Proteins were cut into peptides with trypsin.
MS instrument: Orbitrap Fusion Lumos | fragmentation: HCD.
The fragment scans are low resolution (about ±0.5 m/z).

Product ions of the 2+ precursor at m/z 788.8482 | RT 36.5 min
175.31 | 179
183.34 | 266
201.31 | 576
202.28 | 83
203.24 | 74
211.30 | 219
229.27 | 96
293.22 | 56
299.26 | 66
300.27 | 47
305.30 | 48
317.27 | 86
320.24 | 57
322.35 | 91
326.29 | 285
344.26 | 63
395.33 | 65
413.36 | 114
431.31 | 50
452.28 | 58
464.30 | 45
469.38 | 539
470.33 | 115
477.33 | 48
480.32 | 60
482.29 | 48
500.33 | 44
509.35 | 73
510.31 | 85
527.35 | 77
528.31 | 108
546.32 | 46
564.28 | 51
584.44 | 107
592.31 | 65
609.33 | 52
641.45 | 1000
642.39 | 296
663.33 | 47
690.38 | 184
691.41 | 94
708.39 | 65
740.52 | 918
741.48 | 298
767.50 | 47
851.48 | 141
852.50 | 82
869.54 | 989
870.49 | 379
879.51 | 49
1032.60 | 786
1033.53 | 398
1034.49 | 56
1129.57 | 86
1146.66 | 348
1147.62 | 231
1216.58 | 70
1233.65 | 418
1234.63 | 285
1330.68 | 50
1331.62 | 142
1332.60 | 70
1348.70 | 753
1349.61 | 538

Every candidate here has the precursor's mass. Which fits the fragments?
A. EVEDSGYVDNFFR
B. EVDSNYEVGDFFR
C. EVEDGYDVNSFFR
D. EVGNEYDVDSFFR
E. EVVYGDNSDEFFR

Best fit: B
The b and y ion matches total 8 for A, 15 for B, 5 for C, 5 for D and 6 for E.

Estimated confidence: 99%
Labelled peaks: y5 (641.45); y7 (869.54); y6 (740.52); y8 (1032.60); y11 (1348.70); a2 (201.31); y3 (469.38); y11 iso1 (1349.61); y10 (1233.65); y8 iso1 (1033.53); y7 iso1 (870.49); y9 (1146.66); y6 iso1 (741.48); y5 iso1 (642.39); b3-H2O (326.29); y10 iso1 (1234.63); y9 iso1 (1147.62); b2-H2O (211.30); b6-H2O (690.38); y1 (175.31); y11-NH3 (1331.62); y7-H2O (851.48); y3 iso1 (470.33); b4-H2O (413.36); b5-NH3 (528.31); y4 (584.44); b2 (229.27); y2 (322.35); y9-NH3 (1129.57); b5-H2O (527.35); y11-NH3 iso1 (1332.60); y10-NH3 (1216.58); b6 (708.39); b3 (344.26); y3-NH3 (452.28); b4 (431.31); y11-H2O (1330.68); y2-NH3 (305.30)